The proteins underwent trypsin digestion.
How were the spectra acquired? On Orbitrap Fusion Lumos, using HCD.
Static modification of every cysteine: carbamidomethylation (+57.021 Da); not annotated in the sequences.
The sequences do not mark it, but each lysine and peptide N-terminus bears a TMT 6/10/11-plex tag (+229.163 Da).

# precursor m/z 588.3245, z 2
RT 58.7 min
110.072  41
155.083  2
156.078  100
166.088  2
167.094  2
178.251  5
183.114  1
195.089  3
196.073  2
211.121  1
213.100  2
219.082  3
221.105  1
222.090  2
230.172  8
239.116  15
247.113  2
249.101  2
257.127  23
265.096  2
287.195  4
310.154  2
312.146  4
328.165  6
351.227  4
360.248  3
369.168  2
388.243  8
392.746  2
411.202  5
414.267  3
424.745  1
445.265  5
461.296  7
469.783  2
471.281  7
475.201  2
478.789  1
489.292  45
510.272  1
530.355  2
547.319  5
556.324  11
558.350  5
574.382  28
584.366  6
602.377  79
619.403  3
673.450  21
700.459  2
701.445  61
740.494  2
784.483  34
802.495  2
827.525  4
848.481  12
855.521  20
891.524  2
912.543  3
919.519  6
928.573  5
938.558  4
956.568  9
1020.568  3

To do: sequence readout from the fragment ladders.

The precursor appears at m/z 588.3245 with charge 2+; its neutral mass is 1174.634 Da.

y ions, from the C-terminus, starting at water plus a proton (19.018):
y1 156.078: +137.060 = H
y2 257.127: +101.049 = T
y3 328.165: +71.038 = A
y4 475.201: +147.036 = M(+15.99)
The whole peptide (MH+) lies 700.44 above the last y ion, matching an unread stretch

b ladder as read from the N-terminus, with a proton (1.007) as the base:
b1 287.195: +286.188 = G with the terminal +229.16
b2 388.243: +101.048 = T
b3 489.292: +101.049 = T
b4 602.377: +113.085 = L/I
b5 701.445: +99.068 = V
b6 848.481: +147.036 = M(+15.99)
b7 919.519: +71.038 = A
b8 1020.568: +101.049 = T
From the last b ion to the whole peptide (MH+, less water): 137.06 = H

It matches GTTIVM[+15.9949]ATH, which is 1174.622 Da by calculation. The ladders do not distinguish L from I.

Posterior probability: 99%
Marked peaks: 110.072 = imm(H); 156.078 = y1; 219.082 = int. M[+15.9949]A; 230.172 = cleaved tag; 239.116 = y2-H2O; 247.113 = int. VM[+15.9949]; 257.127 = y2; 287.195 = b1; 310.154 = y3-H2O; 328.165 = y3; 360.248 = a2; 388.243 = b2; 411.202 = y4-CH4SO; 461.296 = a3; 471.281 = b3-H2O; 475.201 = y4; 489.292 = b3; 510.272 = y5-CH4SO; 556.324 = precursor-CH4SO++; 574.382 = a4; 584.366 = b4-H2O; 602.377 = b4; 673.450 = a5; 701.445 = b5; 784.483 = b6-CH4SO; 848.481 = b6; 855.521 = b7-CH4SO; 891.524 = a7; 919.519 = b7; 956.568 = b8-CH4SO; 1020.568 = b8